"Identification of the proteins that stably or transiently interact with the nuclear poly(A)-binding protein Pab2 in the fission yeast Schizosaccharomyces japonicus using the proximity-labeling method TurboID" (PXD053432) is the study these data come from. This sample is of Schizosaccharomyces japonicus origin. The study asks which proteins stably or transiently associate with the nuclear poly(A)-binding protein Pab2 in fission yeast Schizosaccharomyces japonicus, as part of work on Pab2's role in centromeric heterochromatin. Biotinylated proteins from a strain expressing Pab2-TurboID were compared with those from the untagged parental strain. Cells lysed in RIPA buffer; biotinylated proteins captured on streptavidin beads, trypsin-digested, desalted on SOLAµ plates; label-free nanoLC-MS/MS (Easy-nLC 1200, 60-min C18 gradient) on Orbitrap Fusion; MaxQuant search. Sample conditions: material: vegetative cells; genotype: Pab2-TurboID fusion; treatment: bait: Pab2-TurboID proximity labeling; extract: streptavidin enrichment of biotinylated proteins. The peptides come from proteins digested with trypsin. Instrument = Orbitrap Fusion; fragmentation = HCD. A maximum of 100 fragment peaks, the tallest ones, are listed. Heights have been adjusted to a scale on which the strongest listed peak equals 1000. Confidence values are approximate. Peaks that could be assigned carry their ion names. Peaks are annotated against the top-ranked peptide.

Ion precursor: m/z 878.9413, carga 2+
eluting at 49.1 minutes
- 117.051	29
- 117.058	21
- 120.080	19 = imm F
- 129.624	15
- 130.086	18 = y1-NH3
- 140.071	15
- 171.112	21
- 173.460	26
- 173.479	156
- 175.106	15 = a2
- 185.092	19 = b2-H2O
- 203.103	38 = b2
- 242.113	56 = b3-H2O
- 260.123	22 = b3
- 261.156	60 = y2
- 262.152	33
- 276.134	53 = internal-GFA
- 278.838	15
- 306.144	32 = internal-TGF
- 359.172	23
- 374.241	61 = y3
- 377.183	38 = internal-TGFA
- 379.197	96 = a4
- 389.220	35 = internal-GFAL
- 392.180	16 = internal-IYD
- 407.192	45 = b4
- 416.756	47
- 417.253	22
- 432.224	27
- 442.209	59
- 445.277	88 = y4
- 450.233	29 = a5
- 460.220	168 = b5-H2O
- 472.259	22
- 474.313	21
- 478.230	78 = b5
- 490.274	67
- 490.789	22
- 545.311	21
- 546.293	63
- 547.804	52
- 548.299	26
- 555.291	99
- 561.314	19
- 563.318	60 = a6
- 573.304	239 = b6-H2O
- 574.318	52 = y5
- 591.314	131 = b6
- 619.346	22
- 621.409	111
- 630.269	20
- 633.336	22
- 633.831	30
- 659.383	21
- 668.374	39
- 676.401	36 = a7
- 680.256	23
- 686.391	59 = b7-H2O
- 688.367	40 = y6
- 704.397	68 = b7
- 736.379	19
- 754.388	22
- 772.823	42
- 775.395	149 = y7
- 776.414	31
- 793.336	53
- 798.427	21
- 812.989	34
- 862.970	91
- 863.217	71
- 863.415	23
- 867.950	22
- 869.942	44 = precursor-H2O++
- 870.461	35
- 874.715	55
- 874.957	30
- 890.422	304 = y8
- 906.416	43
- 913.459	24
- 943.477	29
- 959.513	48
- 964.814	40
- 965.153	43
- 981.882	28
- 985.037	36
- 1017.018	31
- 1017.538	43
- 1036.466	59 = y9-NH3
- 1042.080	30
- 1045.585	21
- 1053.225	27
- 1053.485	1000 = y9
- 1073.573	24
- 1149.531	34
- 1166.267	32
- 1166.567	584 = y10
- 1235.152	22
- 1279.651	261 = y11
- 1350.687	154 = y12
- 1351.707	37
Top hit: TTGFALIYDSNEALNK
Confidence: confident, 99%
Could also be: none in contention
Mods: none
Formula: C78H121N19O27
Calculated monoisotopic mass: 1755.8679 Da
Share of listed intensity explained: 64%
Source protein: 40S ribosomal protein S24 (rps24b, B6JVQ3)
Taxon: Schizosaccharomyces japonicus